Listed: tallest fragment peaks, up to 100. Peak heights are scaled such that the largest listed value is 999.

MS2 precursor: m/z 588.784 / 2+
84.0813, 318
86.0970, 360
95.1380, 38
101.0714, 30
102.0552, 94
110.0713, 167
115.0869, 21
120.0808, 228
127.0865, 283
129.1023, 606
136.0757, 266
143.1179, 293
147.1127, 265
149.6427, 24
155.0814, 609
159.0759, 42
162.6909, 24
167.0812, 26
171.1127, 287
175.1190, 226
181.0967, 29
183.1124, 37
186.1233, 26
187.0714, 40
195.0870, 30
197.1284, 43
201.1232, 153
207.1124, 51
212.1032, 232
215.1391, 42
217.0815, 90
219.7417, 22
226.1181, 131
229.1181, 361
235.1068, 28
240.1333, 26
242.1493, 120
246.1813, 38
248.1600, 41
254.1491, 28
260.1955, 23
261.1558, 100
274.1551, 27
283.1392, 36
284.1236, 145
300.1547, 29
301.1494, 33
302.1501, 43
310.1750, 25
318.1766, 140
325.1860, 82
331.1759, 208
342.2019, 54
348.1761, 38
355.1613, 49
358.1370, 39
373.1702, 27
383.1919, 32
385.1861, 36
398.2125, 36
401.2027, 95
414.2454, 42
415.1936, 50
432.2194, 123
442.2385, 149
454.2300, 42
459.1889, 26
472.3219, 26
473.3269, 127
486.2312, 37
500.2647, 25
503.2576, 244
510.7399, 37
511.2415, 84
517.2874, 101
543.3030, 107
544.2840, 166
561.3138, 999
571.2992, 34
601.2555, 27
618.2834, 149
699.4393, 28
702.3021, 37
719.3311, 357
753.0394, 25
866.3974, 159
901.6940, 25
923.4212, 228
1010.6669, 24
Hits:
  VGPGFTDANGNK	very strong
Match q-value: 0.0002
From protein: 10 kDa heat shock protein, mitochondrial (HSP10, P38910)
Organism: Saccharomyces cerevisiae
Precursor neutral mass: 1175.553 Da
Residues the ladder does not order: V1-G2
Peak identities:
84.0813,K-NH3 immonium
120.0808,F immonium
129.1023,a2
147.1127,y1
212.1032,GPG internal
254.1491,b3
261.1558,y2
301.1494,y3-NH3
302.1501,PGF internal
318.1766,y3
358.1370,DANG internal
415.1936,y4-NH3
432.2194,y4
486.2312,y5-NH3
503.2576,y5
510.7399,y10++
601.2555,y6-NH3
618.2834,y6
702.3021,y7-NH3
719.3311,y7
866.3974,y8
923.4212,y9

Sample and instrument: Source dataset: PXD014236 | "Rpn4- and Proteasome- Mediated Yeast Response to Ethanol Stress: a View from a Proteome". Sample: Saccharomyces cerevisiae. Baker's yeast strains (wild type, RPN4 deletion, and reduced-proteasome PRE1 promoter mutant) were exposed briefly to ethanol. The proteomes were compared to see how the ubiquitin-proteasome system and Rpn4 shape the ethanol stress response. Conditions of this sample: medium: YPD. The enzyme used for digestion was trypsin. MS used: Q Exactive HF.